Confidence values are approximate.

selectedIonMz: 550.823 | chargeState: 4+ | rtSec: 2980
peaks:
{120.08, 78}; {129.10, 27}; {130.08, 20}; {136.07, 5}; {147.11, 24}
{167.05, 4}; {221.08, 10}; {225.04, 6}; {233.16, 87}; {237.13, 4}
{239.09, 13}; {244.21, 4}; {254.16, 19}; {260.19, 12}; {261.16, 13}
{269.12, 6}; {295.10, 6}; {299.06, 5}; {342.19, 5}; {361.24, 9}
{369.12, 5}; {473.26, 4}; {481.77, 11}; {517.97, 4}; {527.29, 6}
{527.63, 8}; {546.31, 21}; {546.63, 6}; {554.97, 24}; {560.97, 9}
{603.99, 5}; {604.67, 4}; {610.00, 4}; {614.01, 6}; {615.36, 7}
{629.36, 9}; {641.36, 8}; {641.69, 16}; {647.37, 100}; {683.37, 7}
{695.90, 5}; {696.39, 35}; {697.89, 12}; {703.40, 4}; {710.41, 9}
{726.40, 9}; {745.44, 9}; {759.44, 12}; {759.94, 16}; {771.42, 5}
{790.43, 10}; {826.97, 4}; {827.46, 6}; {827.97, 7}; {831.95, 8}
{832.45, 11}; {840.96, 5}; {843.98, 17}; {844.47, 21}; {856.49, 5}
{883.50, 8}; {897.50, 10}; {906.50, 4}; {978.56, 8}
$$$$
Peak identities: [(147.11, "y1"), (260.19, "y2"), (361.24, "y3"), (683.37, "y6"), (342.19, "y6(2+)"), (978.56, "y9"), (843.98, "y16(2+)"), (647.37, "y18(3+)"), (696.39, "y19(3+)"), (261.16, "b2"), (759.44, "b14(2+)"), (827.97, "b15(2+)"), (856.49, "b16(2+)"), (614.01, "b17(3+)"), (129.10, "y1-H2O"), (130.08, "y1-NH3"), (615.36, "y11-H2O(2+)"), (233.16, "a2"), (546.31, "precursor-H2O(4+)"), (237.13, "internal VH"), (254.16, "internal PR"), (120.08, "imm(F)"), (759.94, "b14(2+) isotope"), (844.47, "y16(2+) isotope")]
Candidate peptides:
1. IFPRPTSGPLRPVVHGQTLK: 99%
PTMs: none; Chemical formula: C101H166N30O25; Matched intensity: 65%; Bonds covered: 10 of 19; Measured neutral mass: 2199.263 Da; Stretches of unproven order: P3-R4, P5-R11, P12-V14

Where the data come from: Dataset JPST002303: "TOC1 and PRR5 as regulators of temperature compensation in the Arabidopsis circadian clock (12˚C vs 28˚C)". Sample origin: Arabidopsis thaliana. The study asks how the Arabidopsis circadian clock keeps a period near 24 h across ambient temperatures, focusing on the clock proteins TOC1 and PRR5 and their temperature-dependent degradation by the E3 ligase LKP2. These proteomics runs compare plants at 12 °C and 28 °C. Peptides were produced with trypsin as the protease. Mass spectrometer: Orbitrap Exploris 480. Fragmentation method: HCD.